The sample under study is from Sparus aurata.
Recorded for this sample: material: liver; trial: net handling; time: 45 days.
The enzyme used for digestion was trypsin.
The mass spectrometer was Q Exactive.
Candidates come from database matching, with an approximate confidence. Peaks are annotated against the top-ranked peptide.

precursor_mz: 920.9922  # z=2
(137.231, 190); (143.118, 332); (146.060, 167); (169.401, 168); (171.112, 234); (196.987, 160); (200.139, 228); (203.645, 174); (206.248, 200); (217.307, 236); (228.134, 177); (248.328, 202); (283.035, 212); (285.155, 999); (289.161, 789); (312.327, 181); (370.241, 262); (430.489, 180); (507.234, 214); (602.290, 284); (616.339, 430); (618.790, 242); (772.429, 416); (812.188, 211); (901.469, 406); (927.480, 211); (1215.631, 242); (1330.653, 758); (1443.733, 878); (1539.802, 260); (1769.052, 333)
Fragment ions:
143.118,a2
171.112,b2
200.139,IN-CO internal
228.134,IN internal
285.155,b3
289.161,y2
616.339,y5
772.429,y7
901.469,y8
1215.631,y11
1330.653,y12
1443.733,y13
1539.802,y14-NH3
Matches:
- GINILDSNLEGVVLDNR | near certain
Modifications: none; Chemical formula: C78H133N23O28; Matched intensity: 62%; Cleavages seen: 9 of 16; Source protein: Complement component C8 beta chain (C8B, A0A671W8S1); Species: Sparus aurata; Residues whose order the peaks leave open: G1-I2, S7-L9, G11-V12, V13-D15, N16-R17